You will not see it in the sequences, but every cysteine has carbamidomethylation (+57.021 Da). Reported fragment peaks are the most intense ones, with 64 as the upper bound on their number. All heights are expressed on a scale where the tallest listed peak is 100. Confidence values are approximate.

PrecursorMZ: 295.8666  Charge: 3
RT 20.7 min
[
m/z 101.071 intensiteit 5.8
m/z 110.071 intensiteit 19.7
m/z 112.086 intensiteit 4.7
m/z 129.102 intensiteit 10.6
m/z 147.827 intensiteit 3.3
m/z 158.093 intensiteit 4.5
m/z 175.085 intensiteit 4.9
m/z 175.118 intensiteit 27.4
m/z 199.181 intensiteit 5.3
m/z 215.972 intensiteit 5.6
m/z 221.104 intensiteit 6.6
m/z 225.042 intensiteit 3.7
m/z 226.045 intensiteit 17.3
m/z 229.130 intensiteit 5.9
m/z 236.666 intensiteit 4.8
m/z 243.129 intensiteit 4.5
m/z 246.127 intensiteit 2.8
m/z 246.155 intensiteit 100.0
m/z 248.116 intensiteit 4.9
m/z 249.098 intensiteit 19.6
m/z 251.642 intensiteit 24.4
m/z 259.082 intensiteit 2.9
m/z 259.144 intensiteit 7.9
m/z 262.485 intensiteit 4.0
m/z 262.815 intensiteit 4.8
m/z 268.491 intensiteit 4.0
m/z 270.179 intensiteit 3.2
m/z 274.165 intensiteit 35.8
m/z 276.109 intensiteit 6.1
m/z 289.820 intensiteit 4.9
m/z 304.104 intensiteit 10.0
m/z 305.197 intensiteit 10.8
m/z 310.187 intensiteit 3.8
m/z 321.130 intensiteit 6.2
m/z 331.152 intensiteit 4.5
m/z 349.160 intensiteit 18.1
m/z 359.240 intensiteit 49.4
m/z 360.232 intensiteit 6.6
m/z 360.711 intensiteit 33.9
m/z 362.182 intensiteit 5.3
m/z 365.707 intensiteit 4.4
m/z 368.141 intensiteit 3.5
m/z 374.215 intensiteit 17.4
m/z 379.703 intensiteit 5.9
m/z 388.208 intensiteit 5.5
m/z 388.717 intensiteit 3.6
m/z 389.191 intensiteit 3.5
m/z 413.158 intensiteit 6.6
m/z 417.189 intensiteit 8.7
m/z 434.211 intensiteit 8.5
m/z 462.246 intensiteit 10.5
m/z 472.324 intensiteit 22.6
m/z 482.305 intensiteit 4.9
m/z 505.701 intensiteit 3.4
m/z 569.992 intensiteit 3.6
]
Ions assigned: y1 +R = 175.118, y2 +A = 246.155, y3 +L = 359.240, y1-NH3 = 158.093, y2-NH3 = 229.130, imm. R-NH3 = 112.086
Candidate sequences: {"KVVTVLAR": "fair, 65%", "KQRLLAR selected as M+1": "speculative, 5%"}
Another sequence also explains some of the peaks.

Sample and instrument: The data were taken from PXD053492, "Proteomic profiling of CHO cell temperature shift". The biological source of the sample is Cricetulus griseus. Recorded for this sample: strain: CHO-K1 (monoclonal antibody producing); material: cells; medium: SFM-II; treatment: 37 °C (no shift). The digesting enzyme was trypsin. The instrument in this experiment was Orbitrap Eclipse; ions were fragmented by HCD.